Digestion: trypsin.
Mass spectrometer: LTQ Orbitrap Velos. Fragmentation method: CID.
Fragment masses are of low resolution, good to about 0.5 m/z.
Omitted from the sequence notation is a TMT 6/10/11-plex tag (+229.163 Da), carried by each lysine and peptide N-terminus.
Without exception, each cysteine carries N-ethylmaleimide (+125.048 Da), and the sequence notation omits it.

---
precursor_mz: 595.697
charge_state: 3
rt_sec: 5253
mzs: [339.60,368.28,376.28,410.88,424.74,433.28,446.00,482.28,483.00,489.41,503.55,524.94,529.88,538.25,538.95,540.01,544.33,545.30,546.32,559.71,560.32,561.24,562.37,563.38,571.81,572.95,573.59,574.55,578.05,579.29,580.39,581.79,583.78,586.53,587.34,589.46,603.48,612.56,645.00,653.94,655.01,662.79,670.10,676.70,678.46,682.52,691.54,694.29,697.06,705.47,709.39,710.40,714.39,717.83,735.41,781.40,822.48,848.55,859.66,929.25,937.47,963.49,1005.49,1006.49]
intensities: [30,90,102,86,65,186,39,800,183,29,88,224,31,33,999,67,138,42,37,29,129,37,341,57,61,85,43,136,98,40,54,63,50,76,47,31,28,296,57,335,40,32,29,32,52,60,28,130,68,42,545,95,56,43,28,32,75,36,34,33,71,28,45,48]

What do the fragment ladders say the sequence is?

The precursor m/z of 595.697 at charge 3+ translates to a neutral mass of 1784.069 Da.

The y series is read from the C-terminus and starts from water plus a proton (19.018):
y1 376.28: +357.26 = K(+229.16)
y2 433.28: +57.00 = G
y3 562.37: +129.09 = tentatively E
y4 709.39: +147.02 = F
y5 822.48: +113.09 = L/I
y6 937.47: +114.99 = D
The whole peptide (MH+) lies 847.61 above the last y ion, matching a stretch of undetermined residues

b ladder (N-terminus first), start = proton (1.007):
b 678.46: +677.45 = a stretch of undetermined residues
b 735.41: +56.95 = G
b 848.55: +113.14 = L/I
b 963.49: +114.94 = D

These steps get as far as [677.45 Da]GLDLF[129.09 Da]GK, leaving the gaps open. L = Leu or Ile.

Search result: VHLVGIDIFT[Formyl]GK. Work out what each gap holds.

677.45 Da is [TMT6plex]-VHLV, whose residues add up to 677.443.
129.09 Da is T[Formyl], whose residues add up to 129.043.
The peptide's calculated mass is 1784.060 Da.

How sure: 0.90
Peak assignments:
m/z 368.28: b5 2+
m/z 376.28: y1
m/z 424.74: b6 2+
m/z 433.28: y2
m/z 482.28: b7 2+
m/z 538.95: b8 2+
m/z 544.33: y3-H2O
m/z 562.37: y3
m/z 563.38: y3 isotope
m/z 612.56: b9 2+
m/z 678.46: b4
m/z 705.47: b11 2+
m/z 709.39: y4
m/z 710.40: y4 isotope
m/z 735.41: b5
m/z 822.48: y5
m/z 848.55: b6
m/z 937.47: y6
m/z 963.49: b7